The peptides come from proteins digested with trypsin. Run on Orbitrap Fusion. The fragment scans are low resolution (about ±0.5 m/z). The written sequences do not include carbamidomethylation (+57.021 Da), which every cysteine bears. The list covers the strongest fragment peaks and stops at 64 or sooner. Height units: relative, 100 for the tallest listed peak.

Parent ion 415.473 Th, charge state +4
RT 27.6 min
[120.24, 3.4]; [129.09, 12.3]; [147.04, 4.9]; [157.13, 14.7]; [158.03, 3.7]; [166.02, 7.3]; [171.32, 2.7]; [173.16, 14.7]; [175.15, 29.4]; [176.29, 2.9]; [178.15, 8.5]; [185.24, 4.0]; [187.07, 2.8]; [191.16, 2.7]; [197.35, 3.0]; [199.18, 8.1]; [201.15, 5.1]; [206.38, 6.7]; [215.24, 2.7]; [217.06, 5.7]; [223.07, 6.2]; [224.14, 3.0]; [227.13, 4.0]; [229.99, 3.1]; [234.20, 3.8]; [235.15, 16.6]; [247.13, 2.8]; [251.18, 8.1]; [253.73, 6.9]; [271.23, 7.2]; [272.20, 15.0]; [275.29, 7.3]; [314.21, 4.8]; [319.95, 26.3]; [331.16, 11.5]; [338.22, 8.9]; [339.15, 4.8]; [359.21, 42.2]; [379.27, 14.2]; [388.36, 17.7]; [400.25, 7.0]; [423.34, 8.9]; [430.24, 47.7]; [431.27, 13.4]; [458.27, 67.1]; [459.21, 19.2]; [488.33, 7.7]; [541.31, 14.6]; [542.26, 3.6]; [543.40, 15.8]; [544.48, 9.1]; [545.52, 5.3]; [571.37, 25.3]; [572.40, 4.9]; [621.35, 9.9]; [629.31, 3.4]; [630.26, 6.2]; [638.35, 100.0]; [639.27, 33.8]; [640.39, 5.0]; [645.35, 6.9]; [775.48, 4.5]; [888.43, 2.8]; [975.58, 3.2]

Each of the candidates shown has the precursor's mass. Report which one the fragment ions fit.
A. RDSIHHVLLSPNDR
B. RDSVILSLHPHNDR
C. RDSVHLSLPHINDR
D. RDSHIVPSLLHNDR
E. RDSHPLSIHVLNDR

B, namely RDSVILSLHPHNDR. Matched ions (b and y): 6 for A, 16 for B, 8 for C, 7 for D and 6 for E.

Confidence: high
Matched peaks: {"175.15": "y1", "541.31": "y4", "271.23": "y4²⁺", "638.35": "y5", "775.48": "y6", "388.36": "y6²⁺", "888.43": "y7", "975.58": "y8", "488.33": "y8²⁺", "272.20": "b2", "359.21": "b3", "458.27": "b4", "571.37": "b5", "157.13": "y1-H2O", "621.35": "y5-NH3", "129.09": "a1", "331.16": "a3", "430.24": "a4", "543.40": "a5", "319.95": "y5²⁺ or y8-H2O³⁺", "459.21": "b4 M+1", "542.26": "y4 M+1", "572.40": "b5 M+1", "639.27": "y5 M+1"}